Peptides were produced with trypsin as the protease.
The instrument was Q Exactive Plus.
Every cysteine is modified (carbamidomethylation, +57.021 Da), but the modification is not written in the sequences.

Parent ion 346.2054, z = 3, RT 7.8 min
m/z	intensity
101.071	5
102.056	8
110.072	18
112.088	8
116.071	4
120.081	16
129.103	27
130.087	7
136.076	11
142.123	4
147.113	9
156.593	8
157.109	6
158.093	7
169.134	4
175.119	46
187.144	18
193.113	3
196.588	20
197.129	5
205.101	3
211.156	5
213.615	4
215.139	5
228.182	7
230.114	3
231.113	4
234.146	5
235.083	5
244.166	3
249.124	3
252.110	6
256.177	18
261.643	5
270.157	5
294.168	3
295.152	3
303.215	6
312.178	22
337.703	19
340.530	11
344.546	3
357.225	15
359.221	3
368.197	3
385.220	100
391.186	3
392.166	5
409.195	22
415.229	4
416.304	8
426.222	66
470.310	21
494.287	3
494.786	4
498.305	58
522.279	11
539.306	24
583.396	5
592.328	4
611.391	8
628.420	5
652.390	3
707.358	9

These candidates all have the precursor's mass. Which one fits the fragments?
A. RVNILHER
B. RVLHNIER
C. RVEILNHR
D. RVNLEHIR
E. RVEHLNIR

RVEILNHR, listed as C.

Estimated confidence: very high
Peaks accounted for: 102.056 imm E; 110.072 imm H; 112.088 imm R-NH3; 156.593 y2++; 157.109 y1-H2O+; 158.093 y1-NH3+; 175.119 y1+; 193.113 b3++; 205.101 y3-NH3++; 213.615 y3++; 228.182 a2+; 252.110 int(NH); 256.177 b2+; 261.643 y4-NH3++; 270.157 y4++; 294.168 y2-H2O+; 295.152 y2-NH3+; 312.178 y2+; 340.530 precursor-NH3+++; 357.225 a3+; 368.197 b3-NH3+; 385.220 b3+; 409.195 y3-NH3+; 426.222 y3+; 470.310 a4+; 498.305 b4+; 522.279 y4-NH3+; 539.306 y4+; 583.396 a5+; 611.391 b5+; 652.390 y5+